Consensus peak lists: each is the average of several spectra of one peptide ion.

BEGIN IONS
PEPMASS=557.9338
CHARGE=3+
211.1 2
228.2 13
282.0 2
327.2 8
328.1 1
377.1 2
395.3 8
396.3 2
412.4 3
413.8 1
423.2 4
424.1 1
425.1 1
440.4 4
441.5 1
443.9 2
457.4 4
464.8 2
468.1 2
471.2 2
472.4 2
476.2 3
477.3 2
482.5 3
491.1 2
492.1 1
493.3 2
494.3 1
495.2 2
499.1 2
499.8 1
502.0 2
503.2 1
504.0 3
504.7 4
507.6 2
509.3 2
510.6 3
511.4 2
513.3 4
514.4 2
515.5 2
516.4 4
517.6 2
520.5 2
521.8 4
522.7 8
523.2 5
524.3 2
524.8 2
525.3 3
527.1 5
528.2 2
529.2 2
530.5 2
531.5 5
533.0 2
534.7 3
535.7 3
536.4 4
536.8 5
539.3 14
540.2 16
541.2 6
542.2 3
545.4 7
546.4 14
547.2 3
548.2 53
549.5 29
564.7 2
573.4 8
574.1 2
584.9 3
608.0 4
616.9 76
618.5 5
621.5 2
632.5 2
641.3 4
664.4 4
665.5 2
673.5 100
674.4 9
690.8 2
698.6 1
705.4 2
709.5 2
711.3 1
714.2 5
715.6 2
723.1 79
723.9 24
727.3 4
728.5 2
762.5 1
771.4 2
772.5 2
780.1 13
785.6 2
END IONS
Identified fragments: 616.9 is y10(2+), 673.5 is y11(2+), 723.1 is y12(2+), 780.1 is y13(2+), 228.2 is b2, 327.2 is b3
Suggested sequence: LNVLSNNM[Oxidation]ENHNTR (99%)
Molecular formula: C66H110N24O25S
Intensity explained: 42%
Protein match: Histone deacetylase clr6 (clr6, O59702)
Location: 340-353
Organism: Schizosaccharomyces pombe

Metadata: Taxon: Schizosaccharomyces pombe. Acquired with CID fragmentation. MS2 resolution: low (0.5 m/z tolerance).